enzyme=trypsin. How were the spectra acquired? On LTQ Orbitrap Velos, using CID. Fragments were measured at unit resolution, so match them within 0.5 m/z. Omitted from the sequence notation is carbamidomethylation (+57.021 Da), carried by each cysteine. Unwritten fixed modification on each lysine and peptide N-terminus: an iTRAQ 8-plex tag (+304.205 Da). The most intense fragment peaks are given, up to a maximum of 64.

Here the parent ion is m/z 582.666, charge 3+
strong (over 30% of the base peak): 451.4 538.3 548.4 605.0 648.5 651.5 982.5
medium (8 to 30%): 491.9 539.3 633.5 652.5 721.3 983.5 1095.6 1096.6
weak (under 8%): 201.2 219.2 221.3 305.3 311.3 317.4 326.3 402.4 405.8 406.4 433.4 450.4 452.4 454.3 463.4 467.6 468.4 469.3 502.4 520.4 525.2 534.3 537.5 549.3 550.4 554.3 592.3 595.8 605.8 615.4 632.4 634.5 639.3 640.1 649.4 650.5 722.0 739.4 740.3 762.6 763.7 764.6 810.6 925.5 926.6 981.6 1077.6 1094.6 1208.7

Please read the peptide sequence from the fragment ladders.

At charge 3+, a precursor m/z of 582.666 gives a neutral mass of 1744.976 Da.

Start at 19.018 (water plus a proton) and follow the y series from the C-terminus:
y1 451.4: +432.4 = K(+304.21)
y2 538.3: +86.9 = S
y3 651.5: +113.2 = L/I
y4 764.6: +113.1 = L/I
From the last y ion to the intact peptide (MH+): 981.4 = a gap that this step does not resolve

In the b series, reading runs from the N-terminus and begins at a proton (1.007):
b2 463.4: +462.4 = possibly A + S, or G + T, after taking off the terminal +304.21 (order not shown)
b3 592.3: +128.9 = E
b4 739.4: +147.1 = F
b5 810.6: +71.2 = A
b6 925.5: +114.9 = D
b7 982.5: +57.0 = G
b8 1095.6: +113.1 = L/I
b9 1208.7: +113.1 = L/I
What is left from the last b ion to MH+ less water: 519.3 = possibly K(+304.21) + S (order not shown)

What the steps support is {462.4}EFADGLLSK; they leave the rest open. L stands for leucine or isoleucine, which have the same mass.

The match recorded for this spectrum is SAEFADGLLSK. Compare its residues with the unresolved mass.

Gap 462.4 -> [+304.2054]-SA (462.275)
Peptide mass: 1744.982 Da (calculated).

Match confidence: near certain
Labelled peaks:
- 326.3: y3++
- 405.8: b5++
- 433.4: y1-H2O
- 451.4: y1
- 452.4: y1 M+1
- 454.3: b6-H2O++
- 463.4: b2
- 491.9: b7++
- 520.4: y2-H2O
- 538.3: y2
- 539.3: y2 M+1
- 548.4: b8++
- 592.3: b3
- 605.0: b9++
- 633.5: y3-H2O or y9-H2O++
- 648.5: b10++
- 651.5: y3
- 652.5: y3 M+1
- 721.3: b4-H2O
- 739.4: b4
- 740.3: b4 M+1
- 764.6: y4
- 810.6: b5
- 925.5: b6
- 926.6: b6 M+1
- 982.5: b7
- 983.5: b7 M+1
- 1095.6: b8
- 1096.6: b8 M+1
- 1208.7: b9